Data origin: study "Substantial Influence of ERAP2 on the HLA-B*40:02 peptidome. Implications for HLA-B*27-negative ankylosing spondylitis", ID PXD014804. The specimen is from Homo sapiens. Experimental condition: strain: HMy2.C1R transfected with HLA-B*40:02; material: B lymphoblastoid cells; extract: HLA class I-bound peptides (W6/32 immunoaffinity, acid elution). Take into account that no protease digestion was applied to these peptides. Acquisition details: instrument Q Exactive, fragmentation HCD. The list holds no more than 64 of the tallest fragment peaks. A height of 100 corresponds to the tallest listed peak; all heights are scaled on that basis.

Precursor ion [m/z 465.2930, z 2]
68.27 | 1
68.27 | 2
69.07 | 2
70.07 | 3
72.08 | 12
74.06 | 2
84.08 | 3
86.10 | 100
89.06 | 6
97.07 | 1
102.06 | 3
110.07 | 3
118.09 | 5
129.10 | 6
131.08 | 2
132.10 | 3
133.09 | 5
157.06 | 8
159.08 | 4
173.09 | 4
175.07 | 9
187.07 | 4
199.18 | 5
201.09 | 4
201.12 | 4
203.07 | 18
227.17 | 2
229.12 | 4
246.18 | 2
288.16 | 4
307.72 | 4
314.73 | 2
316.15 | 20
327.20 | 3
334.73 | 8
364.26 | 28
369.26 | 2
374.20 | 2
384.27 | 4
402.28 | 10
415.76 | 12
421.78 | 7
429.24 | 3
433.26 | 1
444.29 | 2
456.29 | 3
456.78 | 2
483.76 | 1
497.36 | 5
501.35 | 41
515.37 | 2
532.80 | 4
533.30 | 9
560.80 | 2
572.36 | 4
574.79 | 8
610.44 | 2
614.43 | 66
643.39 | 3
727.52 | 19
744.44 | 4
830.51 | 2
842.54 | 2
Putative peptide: SDILVRKV [firm]
Formula: C41H76N12O12; Cleavages seen: 7 of 7; Protein match: Coiled-coil domain-containing protein 82 (CCDC82, Q8N4S0); Location: 198-205; Precursor neutral mass: 928.571 Da; Stretches of unproven order: none
Labelled peaks:
118.09  y1
246.18  y2
402.28  y3
501.35  y4
614.43  y5
307.72  y5²⁺
727.52  y6
364.26  y6²⁺
842.54  y7
421.78  y7²⁺
203.07  b2
316.15  b3
429.24  b4
384.27  y3-H2O
175.07  a2
288.16  a3
456.29  precursor-H2O²⁺
456.78  precursor-NH3²⁺
199.18  internal-IL-CO
201.12  internal-DI-CO
227.17  internal-IL
229.12  internal-DI
369.26  internal-LVR
497.36  internal-LVRK
72.08  imm. V
84.08  imm. K-NH3
86.10  imm. L/I